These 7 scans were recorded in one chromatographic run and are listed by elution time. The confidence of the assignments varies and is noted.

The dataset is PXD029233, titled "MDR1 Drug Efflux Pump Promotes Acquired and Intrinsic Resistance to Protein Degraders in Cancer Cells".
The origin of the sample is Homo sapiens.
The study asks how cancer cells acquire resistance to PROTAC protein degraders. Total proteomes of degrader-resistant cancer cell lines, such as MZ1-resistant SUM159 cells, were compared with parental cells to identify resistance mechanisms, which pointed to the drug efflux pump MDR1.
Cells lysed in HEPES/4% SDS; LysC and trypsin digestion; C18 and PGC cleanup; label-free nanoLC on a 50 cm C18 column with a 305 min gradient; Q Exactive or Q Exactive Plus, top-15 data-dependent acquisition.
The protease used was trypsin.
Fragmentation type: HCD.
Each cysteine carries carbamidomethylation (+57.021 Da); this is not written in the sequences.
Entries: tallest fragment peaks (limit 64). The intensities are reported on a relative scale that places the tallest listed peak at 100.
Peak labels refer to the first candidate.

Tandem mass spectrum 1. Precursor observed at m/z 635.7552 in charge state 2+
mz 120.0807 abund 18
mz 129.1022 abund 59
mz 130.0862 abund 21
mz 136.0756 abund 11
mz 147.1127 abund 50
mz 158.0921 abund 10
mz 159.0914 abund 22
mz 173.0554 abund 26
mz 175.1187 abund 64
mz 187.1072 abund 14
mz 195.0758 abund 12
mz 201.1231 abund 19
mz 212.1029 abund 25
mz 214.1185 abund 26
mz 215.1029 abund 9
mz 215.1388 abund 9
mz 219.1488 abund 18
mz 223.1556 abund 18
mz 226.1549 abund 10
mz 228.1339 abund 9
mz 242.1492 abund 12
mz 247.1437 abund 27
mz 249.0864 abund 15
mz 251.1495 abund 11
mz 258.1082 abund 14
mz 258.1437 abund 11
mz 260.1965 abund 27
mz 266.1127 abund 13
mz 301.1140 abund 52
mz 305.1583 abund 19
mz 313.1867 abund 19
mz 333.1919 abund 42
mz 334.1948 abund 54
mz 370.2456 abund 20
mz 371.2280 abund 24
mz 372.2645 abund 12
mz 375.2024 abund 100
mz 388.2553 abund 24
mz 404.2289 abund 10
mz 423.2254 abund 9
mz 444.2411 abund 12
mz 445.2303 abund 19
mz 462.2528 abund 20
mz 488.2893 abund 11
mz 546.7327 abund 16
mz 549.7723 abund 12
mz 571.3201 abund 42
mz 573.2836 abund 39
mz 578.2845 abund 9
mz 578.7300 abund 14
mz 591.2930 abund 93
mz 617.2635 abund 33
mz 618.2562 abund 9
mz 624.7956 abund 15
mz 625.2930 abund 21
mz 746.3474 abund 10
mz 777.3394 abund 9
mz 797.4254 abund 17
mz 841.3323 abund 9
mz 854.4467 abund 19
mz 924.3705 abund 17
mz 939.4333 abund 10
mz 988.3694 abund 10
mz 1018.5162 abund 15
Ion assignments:
| m/z | ion |
|---|---|
| 175.1187 | y_1 +R |
| 841.3323 | y_6 |
| 988.3694 | y_7 +M[Oxidation] |
| 578.7300 | y_9^2 +PA |
| 212.1029 | b_2 +NP |
| 158.0921 | y_1-NH3 |
| 777.3394 | y_6-CH4SO |
| 924.3705 | y_7-CH4SO |
| 546.7327 | y_9-CH4SO^2 |
| 195.0758 | b_2-NH3 |
| 266.1127 | b_3-NH3 |
Peptide: NPAM[Oxidation]M[Oxidation]QEMMR [0.60] / NPAM[Oxidation]MQEM[Oxidation]MR [0.15] / NPAM[Oxidation]MQEMM[Oxidation]R [0.10]
These differ only in where the modification sits.

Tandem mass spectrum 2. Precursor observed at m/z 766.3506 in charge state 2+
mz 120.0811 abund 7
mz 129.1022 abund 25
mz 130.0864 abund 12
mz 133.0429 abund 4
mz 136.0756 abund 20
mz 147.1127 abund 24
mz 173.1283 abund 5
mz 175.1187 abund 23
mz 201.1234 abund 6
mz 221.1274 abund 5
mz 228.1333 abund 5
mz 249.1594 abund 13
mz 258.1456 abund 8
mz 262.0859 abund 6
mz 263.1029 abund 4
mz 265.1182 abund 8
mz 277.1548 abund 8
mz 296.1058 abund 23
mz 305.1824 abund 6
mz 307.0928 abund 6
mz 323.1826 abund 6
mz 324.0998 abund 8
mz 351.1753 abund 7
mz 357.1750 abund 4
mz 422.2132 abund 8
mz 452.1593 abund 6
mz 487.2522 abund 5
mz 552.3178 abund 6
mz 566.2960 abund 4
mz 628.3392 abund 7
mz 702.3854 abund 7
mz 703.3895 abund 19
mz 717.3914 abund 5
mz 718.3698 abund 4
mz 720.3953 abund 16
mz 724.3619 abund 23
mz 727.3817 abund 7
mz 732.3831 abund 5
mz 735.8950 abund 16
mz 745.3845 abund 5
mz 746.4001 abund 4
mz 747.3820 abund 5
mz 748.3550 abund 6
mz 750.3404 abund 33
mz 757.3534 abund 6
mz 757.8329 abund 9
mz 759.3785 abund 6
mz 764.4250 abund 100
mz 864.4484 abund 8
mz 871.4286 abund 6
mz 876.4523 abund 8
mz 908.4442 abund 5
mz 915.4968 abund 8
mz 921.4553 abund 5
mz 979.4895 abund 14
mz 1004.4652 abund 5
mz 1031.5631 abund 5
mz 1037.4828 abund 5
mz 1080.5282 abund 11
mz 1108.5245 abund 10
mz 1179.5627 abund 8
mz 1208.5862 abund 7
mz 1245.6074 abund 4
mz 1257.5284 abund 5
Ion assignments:
| m/z | ion |
|---|---|
| 147.1127 | y_1 +K |
| 717.3914 | y_6 |
| 864.4484 | y_7 +F |
| 1080.5282 | y_9 +SE |
| 1208.5862 | y_10 +Q |
| 324.0998 | b_2 +CY |
| 452.1593 | b_3 +Q |
| 129.1022 | y_1-H2O |
| 130.0864 | y_1-NH3 |
| 258.1456 | y_2-H2O |
| 133.0429 | a_1 |
| 296.1058 | a_2 |
| 757.8329 | prec-NH3^2 |
| 120.0811 | imm. F |
| 136.0756 | imm. Y |
Peptide: CYQSEFGRDLEK [0.90]
Modified residues: only the fixed ones
Precursor error: +6.1 ppm
Bond coverage: 5 of 11
Source protein: Annexin A7 (ANXA7, P20073)
Organism: Homo sapiens

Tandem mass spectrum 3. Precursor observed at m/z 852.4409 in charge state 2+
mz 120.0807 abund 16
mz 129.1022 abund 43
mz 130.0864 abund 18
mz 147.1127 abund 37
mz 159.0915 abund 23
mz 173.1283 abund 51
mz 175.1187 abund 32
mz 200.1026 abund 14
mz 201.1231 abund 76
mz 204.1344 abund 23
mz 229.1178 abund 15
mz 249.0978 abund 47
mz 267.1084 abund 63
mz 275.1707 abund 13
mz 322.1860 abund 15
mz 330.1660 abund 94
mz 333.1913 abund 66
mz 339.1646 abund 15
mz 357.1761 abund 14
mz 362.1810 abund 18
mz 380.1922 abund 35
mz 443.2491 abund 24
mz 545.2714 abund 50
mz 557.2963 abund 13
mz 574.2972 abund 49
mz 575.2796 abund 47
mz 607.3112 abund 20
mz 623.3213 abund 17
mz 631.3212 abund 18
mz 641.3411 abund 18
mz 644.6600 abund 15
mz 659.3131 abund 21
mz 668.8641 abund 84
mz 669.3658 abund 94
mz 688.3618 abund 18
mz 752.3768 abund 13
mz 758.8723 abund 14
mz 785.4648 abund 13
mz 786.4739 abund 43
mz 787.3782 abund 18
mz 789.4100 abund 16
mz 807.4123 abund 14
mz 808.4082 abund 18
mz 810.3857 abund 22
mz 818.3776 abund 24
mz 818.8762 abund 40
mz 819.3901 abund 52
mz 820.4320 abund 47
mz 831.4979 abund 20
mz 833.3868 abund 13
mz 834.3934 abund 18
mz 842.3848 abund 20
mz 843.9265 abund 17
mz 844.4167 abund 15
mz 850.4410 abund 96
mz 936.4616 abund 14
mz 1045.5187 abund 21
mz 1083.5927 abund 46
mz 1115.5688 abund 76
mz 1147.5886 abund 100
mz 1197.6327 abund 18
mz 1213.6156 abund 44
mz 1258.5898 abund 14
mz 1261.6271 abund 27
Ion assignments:
| m/z | ion |
|---|---|
| 147.1127 | y_1 +K |
| 1147.5886 | y_10 |
| 574.2972 | y_10^2 |
| 1261.6271 | y_11 +N |
| 631.3212 | y_11^2 |
| 752.3768 | y_13^2 +EL |
| 201.1231 | b_2 +SL |
| 330.1660 | b_3 +E |
| 443.2491 | b_4 +L |
| 557.2963 | b_5 +N |
| 129.1022 | y_1-H2O |
| 130.0864 | y_1-NH3 |
| 1083.5927 | y_10-CH4SO |
| 1197.6327 | y_11-CH4SO |
| 173.1283 | a_2 |
| 843.9265 | prec-NH3^2 |
| 339.1646 | int. ELN-H2O |
| 357.1761 | int. ELN |
Peptide: SLELNPNNSTAM[Oxidation]LRK [0.90]
Modified residues: oxidation on M12
Precursor error: +0.0 ppm
Bond coverage: 5 of 14
Source protein: Protein SGT1 homolog (SUGT1, Q9Y2Z0)
Organism: Homo sapiens

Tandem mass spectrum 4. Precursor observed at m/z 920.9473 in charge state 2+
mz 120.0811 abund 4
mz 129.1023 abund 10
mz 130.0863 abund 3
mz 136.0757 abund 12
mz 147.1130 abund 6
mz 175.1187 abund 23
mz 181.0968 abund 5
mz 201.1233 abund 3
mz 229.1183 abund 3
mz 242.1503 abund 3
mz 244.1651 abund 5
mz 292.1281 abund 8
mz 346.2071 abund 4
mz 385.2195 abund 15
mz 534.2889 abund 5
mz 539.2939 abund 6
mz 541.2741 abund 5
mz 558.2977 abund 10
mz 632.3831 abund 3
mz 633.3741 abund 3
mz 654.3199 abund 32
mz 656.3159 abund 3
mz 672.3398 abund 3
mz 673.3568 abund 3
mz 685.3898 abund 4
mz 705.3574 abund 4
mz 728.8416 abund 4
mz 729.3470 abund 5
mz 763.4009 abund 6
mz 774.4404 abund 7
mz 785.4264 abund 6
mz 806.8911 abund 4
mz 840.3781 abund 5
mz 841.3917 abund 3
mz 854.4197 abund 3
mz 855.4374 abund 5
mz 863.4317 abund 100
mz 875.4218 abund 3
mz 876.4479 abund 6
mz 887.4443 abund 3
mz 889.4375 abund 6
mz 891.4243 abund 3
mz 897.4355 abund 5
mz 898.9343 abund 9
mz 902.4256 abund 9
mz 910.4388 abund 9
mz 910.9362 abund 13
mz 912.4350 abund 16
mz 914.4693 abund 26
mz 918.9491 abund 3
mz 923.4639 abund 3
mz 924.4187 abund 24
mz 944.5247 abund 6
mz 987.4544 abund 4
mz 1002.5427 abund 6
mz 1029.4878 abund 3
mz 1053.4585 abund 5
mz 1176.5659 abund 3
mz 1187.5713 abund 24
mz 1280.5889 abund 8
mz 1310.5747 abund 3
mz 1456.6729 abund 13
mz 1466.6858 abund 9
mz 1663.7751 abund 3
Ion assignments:
| m/z | ion |
|---|---|
| 175.1187 | y_1 +R |
| 987.4544 | y_8 |
| 1187.5713 | y_10 +TV |
| 1456.6729 | y_13 +PGD |
| 728.8416 | y_13^2 |
| 806.8911 | y_14^2 +R |
| 863.4317 | y_15^2 +L |
| 229.1183 | b_2 +DL |
| 385.2195 | b_3 +R |
| 539.2939 | b_5 +PG |
| 654.3199 | b_6 +D |
| 656.3159 | b_12-H2O^2 |
| 201.1233 | a_2 |
| 912.4350 | prec-NH3^2 |
| 136.0757 | imm. Y |
| 729.3470 | y_13^2 isotope |
Peptide: DLRPGDTVTITCSSYR [0.90]
Modified residues: only the fixed ones
Precursor error: +0.8 ppm
Bond coverage: 7 of 15
Source protein: CD276 antigen (CD276, Q5ZPR3)
Organism: Homo sapiens
Likely interfering peptide: AFTGREFDELNPSAQR, 2+, precursor 919.45. Ions: y_5 558.2977, y_6 672.3398, y_7 785.4264, y_8 914.4693, b_8 924.4187, b_9 1053.4585, y_10 1176.5659, b_11 1280.5889, b_15 1663.7751

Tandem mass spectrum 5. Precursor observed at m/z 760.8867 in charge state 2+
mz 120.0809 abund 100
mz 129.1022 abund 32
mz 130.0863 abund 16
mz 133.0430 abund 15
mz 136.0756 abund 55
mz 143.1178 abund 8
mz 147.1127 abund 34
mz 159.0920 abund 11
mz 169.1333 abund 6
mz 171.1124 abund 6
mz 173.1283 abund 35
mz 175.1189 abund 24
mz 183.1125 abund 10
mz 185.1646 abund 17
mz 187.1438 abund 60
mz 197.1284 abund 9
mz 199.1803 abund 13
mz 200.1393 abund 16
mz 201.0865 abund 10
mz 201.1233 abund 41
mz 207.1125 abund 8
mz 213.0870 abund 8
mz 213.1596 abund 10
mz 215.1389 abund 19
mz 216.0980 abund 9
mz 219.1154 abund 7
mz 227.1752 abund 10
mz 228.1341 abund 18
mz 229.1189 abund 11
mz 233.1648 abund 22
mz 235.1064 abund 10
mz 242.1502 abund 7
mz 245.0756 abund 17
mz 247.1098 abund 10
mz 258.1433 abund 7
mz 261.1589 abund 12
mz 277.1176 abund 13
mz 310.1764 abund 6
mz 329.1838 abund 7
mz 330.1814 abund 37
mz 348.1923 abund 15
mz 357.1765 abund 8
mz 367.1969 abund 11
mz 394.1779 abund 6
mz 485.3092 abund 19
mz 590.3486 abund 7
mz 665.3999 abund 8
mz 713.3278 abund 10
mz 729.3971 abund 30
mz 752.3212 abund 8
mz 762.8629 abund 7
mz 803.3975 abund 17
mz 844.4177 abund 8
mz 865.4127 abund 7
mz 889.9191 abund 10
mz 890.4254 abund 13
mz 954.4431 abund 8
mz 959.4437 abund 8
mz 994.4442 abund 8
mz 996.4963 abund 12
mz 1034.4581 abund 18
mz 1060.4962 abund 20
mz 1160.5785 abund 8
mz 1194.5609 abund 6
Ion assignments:
| m/z | ion |
|---|---|
| 147.1127 | y_1 +K |
| 485.3092 | y_4 +PLQ |
| 729.3971 | y_6 +PM[Oxidation] |
| 844.4177 | y_7 +D |
| 959.4437 | y_8 +D |
| 1060.4962 | y_9 +T |
| 201.1233 | b_2 +IS |
| 348.1923 | b_3 +F |
| 129.1022 | y_1-H2O |
| 130.0863 | y_1-NH3 |
| 258.1433 | y_2-NH3 |
| 665.3999 | y_6-CH4SO |
| 996.4963 | y_9-CH4SO |
| 183.1125 | b_2-H2O |
| 330.1814 | b_3-H2O |
| 173.1283 | a_2 |
| 120.0809 | imm. F |
Peptide: ISFITDDPM[Oxidation]PLQK [0.99]
Modified residues: oxidation on M9
Precursor error: -0.3 ppm
Bond coverage: 8 of 12
Source protein: Myotubularin-related protein 10 (MTMR10, Q9NXD2)
Organism: Homo sapiens

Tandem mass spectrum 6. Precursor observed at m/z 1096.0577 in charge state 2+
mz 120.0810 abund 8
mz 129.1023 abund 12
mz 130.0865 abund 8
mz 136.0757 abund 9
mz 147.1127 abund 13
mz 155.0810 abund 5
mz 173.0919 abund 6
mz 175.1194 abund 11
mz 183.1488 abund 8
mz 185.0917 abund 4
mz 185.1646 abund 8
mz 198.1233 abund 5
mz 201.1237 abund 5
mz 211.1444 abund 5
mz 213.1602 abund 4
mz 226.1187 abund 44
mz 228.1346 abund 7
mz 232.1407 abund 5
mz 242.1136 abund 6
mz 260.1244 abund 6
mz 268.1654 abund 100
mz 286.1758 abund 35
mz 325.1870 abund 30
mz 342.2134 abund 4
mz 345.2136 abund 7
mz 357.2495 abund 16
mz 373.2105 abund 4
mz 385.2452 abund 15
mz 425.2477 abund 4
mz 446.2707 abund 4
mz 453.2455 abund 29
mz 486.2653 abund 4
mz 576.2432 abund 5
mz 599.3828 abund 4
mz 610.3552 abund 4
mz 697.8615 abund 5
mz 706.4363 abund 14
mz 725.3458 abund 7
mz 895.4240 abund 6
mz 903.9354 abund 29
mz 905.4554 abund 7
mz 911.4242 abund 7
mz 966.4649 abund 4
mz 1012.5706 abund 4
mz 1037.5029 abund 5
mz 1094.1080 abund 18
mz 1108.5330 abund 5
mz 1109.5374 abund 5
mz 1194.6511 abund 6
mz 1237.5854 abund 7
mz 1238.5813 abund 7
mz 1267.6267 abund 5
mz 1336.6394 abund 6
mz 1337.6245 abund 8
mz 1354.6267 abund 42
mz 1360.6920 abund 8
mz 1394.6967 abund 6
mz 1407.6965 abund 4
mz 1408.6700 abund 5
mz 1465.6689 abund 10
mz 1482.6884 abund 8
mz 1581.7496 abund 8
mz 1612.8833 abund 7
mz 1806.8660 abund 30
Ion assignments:
| m/z | ion |
|---|---|
| 147.1127 | y_1 +K |
| 725.3458 | y_6 |
| 911.4242 | y_7 +W |
| 1354.6267 | y_12 |
| 1482.6884 | y_13 +Q |
| 1581.7496 | y_14 +V |
| 1806.8660 | y_16 +PQ |
| 903.9354 | y_16^2 |
| 173.0919 | b_2 +AT |
| 286.1758 | b_3 +L |
| 385.2452 | b_4 +V |
| 610.3552 | b_6 +PQ |
| 129.1023 | y_1-H2O |
| 130.0865 | y_1-NH3 |
| 1465.6689 | y_13-NH3 |
| 895.4240 | y_16-NH3^2 |
| 155.0810 | b_2-H2O |
| 268.1654 | b_3-H2O |
| 357.2495 | a_4 |
| 185.0917 | int. PS |
| 185.1646 | int. LV-CO |
| 198.1233 | int. PQ-CO |
| 213.1602 | int. LV |
| 226.1187 | int. PQ |
| 228.1346 | int. QV |
| 242.1136 | int. TSA-H2O |
| 260.1244 | int. TSA |
| 325.1870 | int. VPQ |
| 453.2455 | int. PQVQ |
| 120.0810 | imm. F |
Peptide: ATLVPQVQPSTSAWTTNFDK [0.90]
Modified residues: none
Precursor error: +2.3 ppm
Bond coverage: 9 of 19
Source protein: Zinc finger protein 830 (ZNF830, Q96NB3)
Organism: Homo sapiens

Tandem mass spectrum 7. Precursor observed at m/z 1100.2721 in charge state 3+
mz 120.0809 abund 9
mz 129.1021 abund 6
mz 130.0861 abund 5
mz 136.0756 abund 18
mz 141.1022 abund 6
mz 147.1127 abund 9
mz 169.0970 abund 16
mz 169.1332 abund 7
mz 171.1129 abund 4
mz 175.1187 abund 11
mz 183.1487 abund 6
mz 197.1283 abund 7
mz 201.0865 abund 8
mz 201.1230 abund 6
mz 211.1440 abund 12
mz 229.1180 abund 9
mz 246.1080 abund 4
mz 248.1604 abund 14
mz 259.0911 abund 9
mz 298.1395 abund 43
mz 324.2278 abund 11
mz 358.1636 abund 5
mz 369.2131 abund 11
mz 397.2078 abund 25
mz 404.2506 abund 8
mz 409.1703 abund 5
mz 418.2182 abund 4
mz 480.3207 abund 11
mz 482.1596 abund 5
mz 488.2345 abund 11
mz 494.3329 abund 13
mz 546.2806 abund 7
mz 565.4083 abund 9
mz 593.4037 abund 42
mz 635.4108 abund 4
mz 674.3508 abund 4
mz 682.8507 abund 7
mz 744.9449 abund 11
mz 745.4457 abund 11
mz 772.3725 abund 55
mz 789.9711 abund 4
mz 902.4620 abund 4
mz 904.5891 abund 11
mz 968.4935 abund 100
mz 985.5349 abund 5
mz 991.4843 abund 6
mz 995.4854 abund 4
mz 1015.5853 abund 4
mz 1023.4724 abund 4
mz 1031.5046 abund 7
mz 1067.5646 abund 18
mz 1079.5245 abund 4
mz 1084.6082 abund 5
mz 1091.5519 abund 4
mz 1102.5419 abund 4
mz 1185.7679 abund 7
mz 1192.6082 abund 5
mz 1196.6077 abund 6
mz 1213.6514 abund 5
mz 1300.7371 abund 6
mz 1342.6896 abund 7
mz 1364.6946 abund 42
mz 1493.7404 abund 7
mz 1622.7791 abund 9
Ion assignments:
| m/z | ion |
|---|---|
| 175.1187 | y_1 +R |
| 418.2182 | y_3 +GW |
| 546.2806 | y_4 +Q |
| 772.3725 | y_6 +PE |
| 968.4935 | y_8 +PV |
| 1067.5646 | y_9 +V |
| 1196.6077 | y_10 +E |
| 1364.6946 | y_12 +PA |
| 682.8507 | y_12^2 |
| 1493.7404 | y_13 +E |
| 1622.7791 | y_14 +E |
| 171.1129 | b_2 +LG |
| 480.3207 | b_5 +VPL |
| 593.4037 | b_6 +L |
| 904.5891 | b_9 +PLT |
| 1185.7679 | b_12 +PAI |
| 565.4083 | a_6 |
| 141.1022 | int. PA-CO |
| 169.0970 | int. PA |
| 169.1332 | int. VP-CO |
| 183.1487 | int. PL-CO |
| 197.1283 | int. VP |
| 201.0865 | int. AE |
| 201.1230 | int. VE-CO |
| 211.1440 | int. PL |
| 229.1180 | int. VE |
| 259.0911 | int. EE |
| 298.1395 | int. EPA |
| 324.2278 | int. PLL |
| 358.1636 | int. VEE |
| 397.2078 | int. PAEV |
| 635.4108 | int. PLLPLT |
| 136.0756 | imm. Y |
Peptide: LGVPLLPLTPAIYTGAVEEPAEVPVPEQGWR [0.90]
Modified residues: none
Precursor error: +9.0 ppm
Bond coverage: 15 of 30
Source protein: Malonate--CoA ligase ACSF3, mitochondrial (ACSF3, Q4G176)
Organism: Homo sapiens